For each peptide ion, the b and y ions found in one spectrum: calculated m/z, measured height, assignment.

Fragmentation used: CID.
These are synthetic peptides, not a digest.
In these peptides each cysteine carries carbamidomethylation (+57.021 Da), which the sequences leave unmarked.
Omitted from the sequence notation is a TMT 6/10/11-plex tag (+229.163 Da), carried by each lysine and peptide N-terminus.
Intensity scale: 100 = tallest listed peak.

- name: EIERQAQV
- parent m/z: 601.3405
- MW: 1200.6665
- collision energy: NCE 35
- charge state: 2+
Peak m/z | RelativeIntensity | annotation
--- | --- | ---
246.145 | 2.0 | y2
317.182 | 1.0 | y3
359.213 | 25.0 | b1
365.696 | 4.0 | y6^2+
379.224 | 16.0 | b4^2+
422.238 | 2.0 | y7^2+
443.253 | 15.0 | b5^2+
445.241 | 4.0 | y4
472.297 | 24.0 | b2
478.772 | 18.0 | b6^2+
542.801 | 100.0 | b7^2+
730.384 | 9.0 | y6
757.441 | 9.0 | b4
843.468 | 24.0 | y7
885.499 | 1.0 | b5
956.536 | 5.0 | b6
1084.595 | 1.0 | b7

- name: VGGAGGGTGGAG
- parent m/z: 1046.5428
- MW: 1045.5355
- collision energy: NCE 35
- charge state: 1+
Peak m/z | RelativeIntensity | annotation
--- | --- | ---
329.239 | 9.0 | b1
386.260 | 10.0 | b2
443.282 | 20.0 | b3
476.210 | 5.0 | y7
514.319 | 29.0 | b4
533.231 | 5.0 | y8
571.340 | 20.0 | b5
604.269 | 3.0 | y9
628.362 | 24.0 | b6
661.290 | 3.0 | y10
685.383 | 27.0 | b7
718.311 | 26.0 | y11
786.431 | 39.0 | b8
843.452 | 31.0 | b9
900.474 | 48.0 | b10
971.511 | 100.0 | b11

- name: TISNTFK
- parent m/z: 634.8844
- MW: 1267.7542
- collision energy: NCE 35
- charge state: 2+
Peak m/z | RelativeIntensity | annotation
--- | --- | ---
331.218 | 51.0 | b1
376.276 | 49.0 | y1
444.302 | 39.0 | b2
469.779 | 1.0 | y6^2+
523.344 | 37.0 | y2
531.334 | 25.0 | b3
624.392 | 22.0 | y3
645.377 | 17.0 | b4
738.435 | 35.0 | y4
746.425 | 25.0 | b5
825.467 | 100.0 | y5
893.493 | 21.0 | b6
938.551 | 59.0 | y6

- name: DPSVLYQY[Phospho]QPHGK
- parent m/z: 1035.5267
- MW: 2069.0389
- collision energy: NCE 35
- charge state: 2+
Peak m/z | RelativeIntensity | annotation
--- | --- | ---
345.197 | 70.0 | b1
376.276 | 34.0 | y1
433.297 | 39.0 | y2
442.250 | 3.0 | b2
519.752 | 4.0 | y6^2+
529.282 | 16.0 | b3
570.356 | 11.0 | y3
583.781 | 4.0 | y7^2+
628.350 | 33.0 | b4
665.313 | 10.0 | y8^2+
667.409 | 77.0 | y4
721.855 | 10.0 | y9^2+
741.434 | 59.0 | b5
771.389 | 8.0 | y10^2+
795.467 | 23.0 | y5
814.905 | 50.0 | y11^2+
819.382 | 6.0 | b11^2+
847.893 | 25.0 | b12^2+
863.432 | 99.0 | y12^2+
904.498 | 51.0 | b6
1166.556 | 12.0 | y7
1275.586 | 12.0 | b8
1329.619 | 48.0 | y8
1403.645 | 42.0 | b9
1442.703 | 41.0 | y9
1500.697 | 6.0 | b10
1541.771 | 9.0 | y10
1628.803 | 30.0 | y11
1637.756 | 15.0 | b11
1694.778 | 10.0 | b12
1725.856 | 100.0 | y12